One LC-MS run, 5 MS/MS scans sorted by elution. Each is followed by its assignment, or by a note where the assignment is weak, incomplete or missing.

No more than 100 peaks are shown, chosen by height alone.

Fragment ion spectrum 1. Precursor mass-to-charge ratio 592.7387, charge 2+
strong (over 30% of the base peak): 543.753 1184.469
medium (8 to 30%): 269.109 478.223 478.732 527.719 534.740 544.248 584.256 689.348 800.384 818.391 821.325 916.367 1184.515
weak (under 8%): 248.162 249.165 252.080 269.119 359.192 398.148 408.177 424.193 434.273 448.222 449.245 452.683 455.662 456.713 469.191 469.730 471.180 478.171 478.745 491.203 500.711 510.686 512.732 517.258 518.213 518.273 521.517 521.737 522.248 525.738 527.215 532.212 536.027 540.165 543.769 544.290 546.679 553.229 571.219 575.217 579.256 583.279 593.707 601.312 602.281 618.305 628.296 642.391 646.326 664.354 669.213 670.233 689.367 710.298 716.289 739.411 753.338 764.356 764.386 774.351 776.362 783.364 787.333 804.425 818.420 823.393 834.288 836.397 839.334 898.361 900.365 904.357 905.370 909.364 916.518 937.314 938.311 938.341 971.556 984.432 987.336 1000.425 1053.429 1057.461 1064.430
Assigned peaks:
ion	m/z
y2+ +TK	248.162
y6+	716.289
y7+ +A	787.333
y8+ +E	916.367
y9+ +H	1053.429
y9++	527.215
b2+ +MH	269.109
b3+ +E	398.148
b4+ +A	469.191
b8+	937.314
y3-H2O+	359.192
y5-H3PO4+	517.258
y6-H3PO4+	618.305
y7-H3PO4+	689.348
y8-H3PO4+	818.391
y8-H2O+	898.361
y9-H3PO4++	478.223
y9-H2O++	518.213
b7-H3PO4+	710.298
b8-H3PO4+	839.334
b9-H2O++	510.686
parent-H3PO4++	543.753
parent+	1184.469
Possible identities:
#1 MHEATS[+79.9663]AETK - 0.50
#2 MHEAT[+79.9663]SAETK - 0.50
Localization is not certain.

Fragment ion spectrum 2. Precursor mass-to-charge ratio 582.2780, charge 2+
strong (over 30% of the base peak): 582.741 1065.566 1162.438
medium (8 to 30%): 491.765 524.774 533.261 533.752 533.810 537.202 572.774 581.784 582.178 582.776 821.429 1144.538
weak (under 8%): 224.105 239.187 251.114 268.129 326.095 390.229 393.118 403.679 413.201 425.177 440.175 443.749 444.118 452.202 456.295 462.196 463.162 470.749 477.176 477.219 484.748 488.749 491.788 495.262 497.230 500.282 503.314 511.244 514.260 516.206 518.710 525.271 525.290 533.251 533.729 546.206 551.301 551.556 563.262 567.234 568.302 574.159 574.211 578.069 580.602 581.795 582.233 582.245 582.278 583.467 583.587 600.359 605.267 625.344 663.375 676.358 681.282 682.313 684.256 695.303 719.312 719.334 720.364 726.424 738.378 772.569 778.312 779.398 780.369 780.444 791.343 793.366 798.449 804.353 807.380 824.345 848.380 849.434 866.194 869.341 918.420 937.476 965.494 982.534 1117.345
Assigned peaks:
ion	m/z
y3+ +DKK	390.229
y4+ +I	503.314
y9+	982.534
y9++	491.765
b3+ +T[+79.9663]PN	393.118
y9-NH3+	965.494
b6-H3PO4+	563.262
parent++	582.278
Possible identities:
#1 T[+79.9663]PNGPNIDKK - 0.90

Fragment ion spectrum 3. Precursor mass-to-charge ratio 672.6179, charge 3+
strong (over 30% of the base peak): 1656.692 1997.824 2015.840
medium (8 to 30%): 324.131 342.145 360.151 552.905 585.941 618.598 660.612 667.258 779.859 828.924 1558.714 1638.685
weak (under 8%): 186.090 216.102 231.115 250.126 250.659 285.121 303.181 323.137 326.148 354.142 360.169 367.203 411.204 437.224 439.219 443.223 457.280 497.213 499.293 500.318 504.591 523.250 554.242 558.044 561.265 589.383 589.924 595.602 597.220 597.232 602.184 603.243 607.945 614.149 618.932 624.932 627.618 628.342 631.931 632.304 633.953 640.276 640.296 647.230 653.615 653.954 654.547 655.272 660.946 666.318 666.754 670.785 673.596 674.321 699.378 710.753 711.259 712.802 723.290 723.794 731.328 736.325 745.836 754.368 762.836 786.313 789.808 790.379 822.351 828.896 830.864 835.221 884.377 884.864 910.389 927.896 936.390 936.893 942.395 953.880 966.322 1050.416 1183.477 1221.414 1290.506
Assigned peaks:
ion	m/z
y3+ +YGK	367.203
y11++	666.754
y12++ +L	723.290
y14+ +PN	1656.692
y16++ +SQ	936.390
b4+	360.151
y6-NH3+	736.325
y7-H3PO4+	822.351
y12-H3PO4++	674.321
y13-H3PO4++	731.328
y14-H3PO4+	1558.714
y14-H2O+	1638.685
y14-H3PO4++	779.859
y15-NH3++	884.377
y16-NH3++	927.896
b4-H2O+	342.145
b7-H2O+	666.318
b10-NH3+	942.395
parent+	2015.840
y12++ isotope	723.794
y16++ isotope	936.893
Possible identities:
#1 GSSQPNLSTSHS[+79.9663]EQEYGK - 0.60
#2 GSSQPNLSTS[+79.9663]HSEQEYGK - 0.10
#3 GSSQPNLS[+79.9663]TSHSEQEYGK - 0.10
#4 GSSQPNLST[+79.9663]SHSEQEYGK - 0.05
Localization is not certain.

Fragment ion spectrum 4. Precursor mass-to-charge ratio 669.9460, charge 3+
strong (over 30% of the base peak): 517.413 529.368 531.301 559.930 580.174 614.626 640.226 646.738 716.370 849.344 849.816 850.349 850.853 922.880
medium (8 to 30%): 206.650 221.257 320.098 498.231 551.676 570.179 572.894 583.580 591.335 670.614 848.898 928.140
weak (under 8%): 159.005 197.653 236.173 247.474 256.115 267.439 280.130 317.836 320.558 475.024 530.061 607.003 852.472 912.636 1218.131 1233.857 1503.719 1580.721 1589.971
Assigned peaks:
ion	m/z
y6+	716.370
y15++	849.344
y16++ +F	922.880
b11++	646.738
Possible identities:
#1 YFSGAHDGDVY[+79.9663]PAWSQK - 0.60

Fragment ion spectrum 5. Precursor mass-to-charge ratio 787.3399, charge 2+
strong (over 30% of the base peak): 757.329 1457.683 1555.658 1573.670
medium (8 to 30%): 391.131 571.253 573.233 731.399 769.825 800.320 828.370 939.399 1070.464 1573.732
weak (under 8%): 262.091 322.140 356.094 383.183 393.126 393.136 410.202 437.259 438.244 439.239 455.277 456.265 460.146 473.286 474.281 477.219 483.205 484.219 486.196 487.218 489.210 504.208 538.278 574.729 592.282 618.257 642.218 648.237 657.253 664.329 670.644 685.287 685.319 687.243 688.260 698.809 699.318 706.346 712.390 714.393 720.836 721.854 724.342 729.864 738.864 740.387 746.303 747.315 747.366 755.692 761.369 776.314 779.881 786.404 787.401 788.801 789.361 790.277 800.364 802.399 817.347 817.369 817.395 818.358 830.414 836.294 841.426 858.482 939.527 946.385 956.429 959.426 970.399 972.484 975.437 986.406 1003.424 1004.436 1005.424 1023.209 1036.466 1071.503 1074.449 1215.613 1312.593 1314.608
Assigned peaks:
ion	m/z
y4+	484.219
y5+ +S	571.253
y6+ +W	757.329
y7+ +A	828.370
y8+ +Q	956.429
y9+ +N	1070.464
y10++ +L	592.282
y11+ +E	1312.593
b2+ +C[+57.0215]T	262.091
b3+ +E	391.131
b4+ +L	504.208
b5+ +N	618.257
b6+ +Q	746.303
b7+ +A	817.347
b8+ +W	1003.424
y8-NH3+	939.399
y9-H3PO4+	972.484
y12-NH3++	698.809
b4-H2O+	486.196
b7-NH3+	800.320
b8-NH3+	986.406
a7+	789.361
a8+	975.437
parent+	1573.670
b7+ isotope	818.358
b8+ isotope	1004.436
Possible identities:
#1 C[+57.0215]TELNQAWSS[+79.9663]LGK - 0.95

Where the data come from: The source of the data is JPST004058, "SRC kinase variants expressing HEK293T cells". The sample was taken from Homo sapiens. The protease here was trypsin.